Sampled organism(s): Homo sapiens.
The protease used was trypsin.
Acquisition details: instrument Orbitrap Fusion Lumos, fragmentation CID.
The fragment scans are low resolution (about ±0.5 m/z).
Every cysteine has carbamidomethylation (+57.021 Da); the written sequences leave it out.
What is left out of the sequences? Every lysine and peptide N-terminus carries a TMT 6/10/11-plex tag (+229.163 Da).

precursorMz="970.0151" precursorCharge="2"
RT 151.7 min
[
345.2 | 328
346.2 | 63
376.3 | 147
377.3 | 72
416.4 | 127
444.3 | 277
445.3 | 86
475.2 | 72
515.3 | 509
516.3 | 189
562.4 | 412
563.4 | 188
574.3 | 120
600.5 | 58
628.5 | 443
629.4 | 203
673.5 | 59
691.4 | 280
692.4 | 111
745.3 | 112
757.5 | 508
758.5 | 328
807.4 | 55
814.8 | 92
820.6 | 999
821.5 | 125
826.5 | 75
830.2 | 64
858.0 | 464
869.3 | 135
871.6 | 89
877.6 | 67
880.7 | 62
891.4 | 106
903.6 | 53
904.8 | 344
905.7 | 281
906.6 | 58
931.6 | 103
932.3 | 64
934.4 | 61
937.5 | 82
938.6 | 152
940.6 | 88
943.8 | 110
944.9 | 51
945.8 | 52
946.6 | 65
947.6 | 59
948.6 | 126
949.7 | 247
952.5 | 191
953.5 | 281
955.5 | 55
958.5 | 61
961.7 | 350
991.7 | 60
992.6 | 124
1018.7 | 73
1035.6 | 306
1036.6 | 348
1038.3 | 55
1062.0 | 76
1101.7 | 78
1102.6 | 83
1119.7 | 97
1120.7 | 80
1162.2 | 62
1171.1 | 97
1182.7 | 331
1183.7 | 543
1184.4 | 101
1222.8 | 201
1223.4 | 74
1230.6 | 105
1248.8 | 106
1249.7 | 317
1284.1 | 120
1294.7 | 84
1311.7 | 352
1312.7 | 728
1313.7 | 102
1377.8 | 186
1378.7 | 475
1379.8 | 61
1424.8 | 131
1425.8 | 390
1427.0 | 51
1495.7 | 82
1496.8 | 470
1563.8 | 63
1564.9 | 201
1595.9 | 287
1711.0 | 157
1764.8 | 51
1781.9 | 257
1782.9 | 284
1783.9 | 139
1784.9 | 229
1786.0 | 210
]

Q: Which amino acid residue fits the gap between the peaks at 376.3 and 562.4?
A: Observed 186.1, residue mass 186.1, matched to tryptophan (W).

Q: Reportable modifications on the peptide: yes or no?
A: No, nothing to report.

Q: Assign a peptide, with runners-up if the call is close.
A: DVAIEFSQEEWK (prob. 0.99)

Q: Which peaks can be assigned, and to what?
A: 345.2 -> b1; 376.3 -> y1; 416.4 -> a2; 444.3 -> b2; 445.3 -> b2 isotope; 515.3 -> b3; 516.3 -> b3 isotope; 562.4 -> y2; 563.4 -> y2 isotope; 600.5 -> a4; 628.5 -> b4; 629.4 -> b4 isotope; 673.5 -> y3-H2O; 691.4 -> y3; 692.4 -> y3 isotope; 757.5 -> b5; 820.6 -> y4; 821.5 -> y4 isotope; 931.6 -> y5-NH3; 948.6 -> y5; 991.7 -> b7; 1035.6 -> y6; 1101.7 -> b8-H2O; 1102.6 -> b8-NH3; 1119.7 -> b8; 1120.7 -> b8 isotope; 1182.7 -> y7; 1248.8 -> b9; 1294.7 -> y8-NH3; 1311.7 -> y8; 1377.8 -> b10; 1424.8 -> y9; 1495.7 -> y10; 1563.8 -> b11